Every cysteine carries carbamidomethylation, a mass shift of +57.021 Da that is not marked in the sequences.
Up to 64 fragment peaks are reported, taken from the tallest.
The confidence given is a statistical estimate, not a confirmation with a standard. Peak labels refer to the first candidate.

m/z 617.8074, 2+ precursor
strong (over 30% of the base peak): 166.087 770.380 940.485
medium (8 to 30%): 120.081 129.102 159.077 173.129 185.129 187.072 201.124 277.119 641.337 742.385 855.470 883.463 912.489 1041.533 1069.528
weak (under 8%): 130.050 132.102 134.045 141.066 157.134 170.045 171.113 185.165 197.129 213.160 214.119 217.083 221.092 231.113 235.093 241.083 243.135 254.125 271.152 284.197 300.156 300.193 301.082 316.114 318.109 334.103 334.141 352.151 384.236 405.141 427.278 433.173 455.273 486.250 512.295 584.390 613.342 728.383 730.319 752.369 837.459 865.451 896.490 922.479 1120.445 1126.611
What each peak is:
mz,ion
166.087,y1
352.151,y3
271.152,b2
384.236,b3
455.273,b4
512.295,b5
641.337,b6
770.380,b7
883.463,b8
940.485,b9
1069.528,b10
277.119,y2-H2O
334.141,y3-H2O
254.125,b2-NH3
752.369,b7-H2O
865.451,b8-H2O
922.479,b9-H2O
427.278,a4
613.342,a6
742.385,a7
855.470,a8
912.489,a9
1041.533,a10
157.134,internal LA-CO
159.077,internal GE-CO
171.113,internal IG
185.129,internal LA
187.072,internal GE
243.135,internal EI
300.156,internal EIG
316.114,internal GEE
120.081,immonium F
Possible peptides:
#1 NRLAGEEIGEF, probability 99%
Share of listed intensity explained: 79%
Backbone bonds with an ion: 9 of 10
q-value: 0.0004
From protein: Fatty acid 2-hydroxylase (fath-1, Q9XVS0)
Observed mass: 1233.600 Da

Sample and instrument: The material is from Caenorhabditis elegans. The study asks whether the disordered C-terminal domain of the synaptonemal complex protein SYP-4 carries phosphorylation sites that regulate meiotic crossovers in C. elegans. HA-tagged SYP-4 was immunoprecipitated from meiotic nuclei of synchronised young adults (three biological replicates; two trypsin-digested, one chymotrypsin-digested) and analysed for phosphosites. There are no treatment or genotype comparisons. Sample conditions: strain: syp-4::ha(ie29); gfp::cosa-1(meIs8); genotype: HA-tagged SYP-4, GFP-tagged COSA-1; material: meiotic nuclei from germline; time: young adult (48 hours after L1); medium: peptone-enriched nematode growth medium with E. coli OP50; treatment: bait: anti-HA antibody (SYP-4::HA); extract: anti-HA immunoprecipitation, in-gel digestion. Proteins were cut into peptides with chymotrypsin.